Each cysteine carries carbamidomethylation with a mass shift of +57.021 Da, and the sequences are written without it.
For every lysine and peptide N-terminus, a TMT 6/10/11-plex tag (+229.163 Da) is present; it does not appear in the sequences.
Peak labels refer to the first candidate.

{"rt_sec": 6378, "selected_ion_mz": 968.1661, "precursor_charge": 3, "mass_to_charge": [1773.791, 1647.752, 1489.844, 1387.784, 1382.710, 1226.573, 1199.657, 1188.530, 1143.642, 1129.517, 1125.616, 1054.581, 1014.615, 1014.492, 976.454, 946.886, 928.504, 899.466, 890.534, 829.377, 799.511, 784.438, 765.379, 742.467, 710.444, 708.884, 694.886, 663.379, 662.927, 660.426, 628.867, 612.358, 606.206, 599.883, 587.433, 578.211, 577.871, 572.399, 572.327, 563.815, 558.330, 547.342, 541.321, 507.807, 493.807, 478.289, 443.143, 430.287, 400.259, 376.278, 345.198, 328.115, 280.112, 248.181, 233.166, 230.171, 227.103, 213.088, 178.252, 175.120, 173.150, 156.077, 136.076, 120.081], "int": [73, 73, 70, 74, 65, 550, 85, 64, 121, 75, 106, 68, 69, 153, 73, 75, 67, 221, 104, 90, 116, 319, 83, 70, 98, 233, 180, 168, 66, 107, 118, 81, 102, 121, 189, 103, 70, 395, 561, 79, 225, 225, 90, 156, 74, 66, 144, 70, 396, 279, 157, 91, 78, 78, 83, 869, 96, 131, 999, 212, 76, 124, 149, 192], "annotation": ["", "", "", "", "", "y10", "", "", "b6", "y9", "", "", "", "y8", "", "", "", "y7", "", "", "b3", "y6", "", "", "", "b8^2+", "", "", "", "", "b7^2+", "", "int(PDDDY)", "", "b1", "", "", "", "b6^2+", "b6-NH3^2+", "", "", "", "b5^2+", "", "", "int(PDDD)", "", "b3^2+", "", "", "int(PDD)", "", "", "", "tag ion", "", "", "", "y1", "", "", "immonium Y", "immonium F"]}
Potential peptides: {"KPDSQEICFIPDDDYVSFIR": "99%"}
Modifications: only the fixed ones; Formula: C125[13C]8H202N28[15N]2O40S; Calculated mass: 2901.4624 Da; Precursor mass error: +4.8 ppm; Explained intensity: 48%; Bonds covered: 12 of 19; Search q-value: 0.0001; Organism: Desulfitobacterium hafniense; Measured neutral mass: 2901.476 Da; Residues the ladder does not order: P2-D3, S4-Q5, F9-I10, Y15-I19

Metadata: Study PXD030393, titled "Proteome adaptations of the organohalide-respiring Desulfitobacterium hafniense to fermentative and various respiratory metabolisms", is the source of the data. Sample from Desulfitobacterium hafniense DCB-2. Sample details: strain: DCB-2; material: cells; extract: OFF-Gel peptide fraction; fraction: 01. The protease here was trypsin. Tandem mass spectra were obtained on Orbitrap Fusion Lumos by means of HCD fragmentation.